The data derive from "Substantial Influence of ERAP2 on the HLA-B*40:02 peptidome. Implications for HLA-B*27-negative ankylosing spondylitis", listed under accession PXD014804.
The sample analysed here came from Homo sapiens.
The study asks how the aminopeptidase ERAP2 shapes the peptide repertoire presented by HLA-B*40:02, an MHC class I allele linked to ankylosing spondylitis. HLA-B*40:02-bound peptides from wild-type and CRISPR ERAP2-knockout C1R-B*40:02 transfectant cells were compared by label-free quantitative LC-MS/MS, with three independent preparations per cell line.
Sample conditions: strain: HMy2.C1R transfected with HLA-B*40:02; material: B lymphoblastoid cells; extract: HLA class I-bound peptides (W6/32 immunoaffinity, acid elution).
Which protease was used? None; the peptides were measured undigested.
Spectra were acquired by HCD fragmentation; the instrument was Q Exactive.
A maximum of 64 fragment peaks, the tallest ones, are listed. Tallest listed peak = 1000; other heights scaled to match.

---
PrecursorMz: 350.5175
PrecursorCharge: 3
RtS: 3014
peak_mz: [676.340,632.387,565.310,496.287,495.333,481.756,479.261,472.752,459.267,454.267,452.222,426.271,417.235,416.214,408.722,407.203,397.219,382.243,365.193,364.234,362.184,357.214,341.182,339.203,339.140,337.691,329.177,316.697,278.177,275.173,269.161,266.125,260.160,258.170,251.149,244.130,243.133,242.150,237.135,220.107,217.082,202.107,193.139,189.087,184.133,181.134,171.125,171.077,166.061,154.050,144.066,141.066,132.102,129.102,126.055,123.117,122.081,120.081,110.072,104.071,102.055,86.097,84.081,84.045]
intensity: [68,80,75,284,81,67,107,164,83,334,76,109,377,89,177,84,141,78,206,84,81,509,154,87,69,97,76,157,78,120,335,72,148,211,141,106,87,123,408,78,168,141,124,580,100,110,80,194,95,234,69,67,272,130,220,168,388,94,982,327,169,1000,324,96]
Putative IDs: {"SESNHLIHL": "99%"}
PTMs: none
Chemical formula: C45H72N14O15
Theoretical neutral mass: 1048.5302 Da
Bonds covered: 7 of 8
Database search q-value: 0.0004
Source protein: Exocyst complex component 1 (EXOC1, Q9NV70)
Observed mass: 1048.531 Da
Stretches of unproven order: S3-N4
Peak annotations:
132.102	y1
269.161	y2
382.243	y3
495.333	y4
632.387	y5
316.697	y5++
417.235	y7++
481.756	y8++
217.082	b2
251.149	y2-H2O
364.234	y3-H2O
408.722	y7-NH3++
472.752	y8-H2O++
189.087	a2
339.140	int SNH
365.193	int NHL
452.222	int SNHL
84.045	imm. E-H2O
86.097	imm. L/I
102.055	imm. E
110.072	imm. H
Probable co-eluting peptide: KDIPVVHQL/3 at m/z 350.21, with b2 244.130, y2 260.160, b3 357.214, y3 397.219, b4 454.267, y4 496.287